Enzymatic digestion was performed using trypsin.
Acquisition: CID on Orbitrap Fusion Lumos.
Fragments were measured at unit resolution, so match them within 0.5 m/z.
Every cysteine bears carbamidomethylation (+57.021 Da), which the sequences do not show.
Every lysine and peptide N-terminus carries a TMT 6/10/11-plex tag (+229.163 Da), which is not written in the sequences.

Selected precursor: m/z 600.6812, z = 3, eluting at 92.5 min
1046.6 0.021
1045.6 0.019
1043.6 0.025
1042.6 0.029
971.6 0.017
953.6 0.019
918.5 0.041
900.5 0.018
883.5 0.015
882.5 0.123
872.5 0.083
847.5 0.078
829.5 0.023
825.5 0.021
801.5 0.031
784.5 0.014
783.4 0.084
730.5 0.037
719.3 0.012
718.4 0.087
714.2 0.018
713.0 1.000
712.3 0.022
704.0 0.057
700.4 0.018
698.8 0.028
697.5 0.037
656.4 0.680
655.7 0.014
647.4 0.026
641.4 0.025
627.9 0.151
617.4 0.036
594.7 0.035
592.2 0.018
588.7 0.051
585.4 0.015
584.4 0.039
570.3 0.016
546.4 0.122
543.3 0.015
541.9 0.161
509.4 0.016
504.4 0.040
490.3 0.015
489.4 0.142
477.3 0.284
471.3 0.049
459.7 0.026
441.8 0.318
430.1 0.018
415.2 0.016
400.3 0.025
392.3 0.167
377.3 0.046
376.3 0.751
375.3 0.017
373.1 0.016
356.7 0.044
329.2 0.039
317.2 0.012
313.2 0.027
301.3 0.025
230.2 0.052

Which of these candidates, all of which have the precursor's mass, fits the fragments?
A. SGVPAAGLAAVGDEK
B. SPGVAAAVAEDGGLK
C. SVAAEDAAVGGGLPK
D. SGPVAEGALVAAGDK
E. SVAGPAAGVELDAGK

SPGVAAAVAEDGGLK, listed as B.

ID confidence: 99%
Fragment assignments: y(1) = 376.3, y(1) M+1 = 377.3, b(7)²⁺ = 392.3, b(8)²⁺ = 441.8, y(7)²⁺ = 459.7, b(9)²⁺ = 477.3, y(2) = 489.4, y(2) M+1 = 490.3, b(10)²⁺ = 541.9, y(3) = 546.4, b(12)²⁺ = 627.9, b(5) = 641.4, b(13)-H2O²⁺ = 647.4, b(13)²⁺ = 656.4, b(14)-H2O²⁺ = 704.0, b(14)²⁺ = 713.0, y(5) = 718.4, y(5) M+1 = 719.3, b(7) = 783.4, b(7) M+1 = 784.5, y(6)-H2O = 829.5, y(6) = 847.5, b(8) = 882.5, b(8) M+1 = 883.5, y(7) = 918.5, b(9) = 953.6